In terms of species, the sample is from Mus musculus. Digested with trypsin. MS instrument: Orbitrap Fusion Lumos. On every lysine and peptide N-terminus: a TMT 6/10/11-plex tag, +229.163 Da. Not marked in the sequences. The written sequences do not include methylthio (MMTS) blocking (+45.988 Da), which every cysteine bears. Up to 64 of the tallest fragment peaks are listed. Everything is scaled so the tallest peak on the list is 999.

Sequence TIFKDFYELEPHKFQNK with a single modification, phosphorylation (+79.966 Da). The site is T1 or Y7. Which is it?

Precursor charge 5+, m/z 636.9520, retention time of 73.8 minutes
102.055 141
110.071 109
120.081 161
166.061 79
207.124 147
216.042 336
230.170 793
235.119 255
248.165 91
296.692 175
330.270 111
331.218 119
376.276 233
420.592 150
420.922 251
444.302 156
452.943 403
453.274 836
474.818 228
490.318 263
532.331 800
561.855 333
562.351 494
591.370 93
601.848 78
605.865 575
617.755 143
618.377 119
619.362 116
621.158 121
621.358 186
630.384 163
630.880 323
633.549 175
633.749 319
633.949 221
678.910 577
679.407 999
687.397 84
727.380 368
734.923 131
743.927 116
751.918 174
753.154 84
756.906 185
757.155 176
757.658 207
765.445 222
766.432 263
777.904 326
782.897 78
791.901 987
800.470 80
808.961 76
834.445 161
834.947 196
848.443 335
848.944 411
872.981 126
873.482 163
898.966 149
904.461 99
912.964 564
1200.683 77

Judged by b4^2 at 474.818, b5^2 at 532.331 and b6^2 at 605.865, the fit is to Y7 and not to T1. The site is Y7: TIFKDFY(ph)ELEPHKFQNK.

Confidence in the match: 0.99
Marked peaks:
102.055 → E immonium
110.071 → H immonium
120.081 → F immonium
207.124 → int. PH-28
216.042 → Y(ph) immonium
230.170 → tag ion
235.119 → int. PH
331.218 → b1
376.276 → y1
420.592 → y6^3
444.302 → b2
452.943 → y7^3
474.818 → b4^2
490.318 → y2
532.331 → b5^2
561.855 → y5^2
591.370 → b3
605.865 → b6^2
618.377 → y3
630.384 → y6^2
633.549 → p-17^5
633.749 → p-17^5+i
633.949 → p-17^5+2i
678.910 → y7^2
727.380 → b7^2
734.923 → y8-17^2
765.445 → y4
782.897 → b8-18^2
791.901 → b8^2
848.443 → b9^2
848.944 → b9^2+i
912.964 → b10^2